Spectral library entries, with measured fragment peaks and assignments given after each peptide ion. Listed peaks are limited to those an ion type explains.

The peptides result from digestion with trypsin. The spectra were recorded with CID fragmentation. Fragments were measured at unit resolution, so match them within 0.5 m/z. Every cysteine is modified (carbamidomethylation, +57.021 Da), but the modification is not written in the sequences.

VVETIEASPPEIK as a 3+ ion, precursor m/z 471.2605
335.79 38 y6++
371.42 63 y7++
415.31 100 b8++
435.91 74 y8++
465.48 27 precursor-H2O+++
486.29 14 y4
542.26 13 b5
583.34 87 y5
584.28 43 y5 isotope
670.40 34 y6
671.33 38 b6
741.38 24 y7
742.31 38 b7
Confidence: 99%

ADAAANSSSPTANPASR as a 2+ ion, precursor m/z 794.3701
544.17 33 y5
671.22 24 b8-NH3
775.34 100 b9
785.18 58 precursor-H2O++
813.39 41 y8
900.50 33 y9
987.48 29 y10
988.47 20 y10 isotope
1074.65 31 y11
1188.43 35 y12
1326.59 21 b15
Confidence: 99%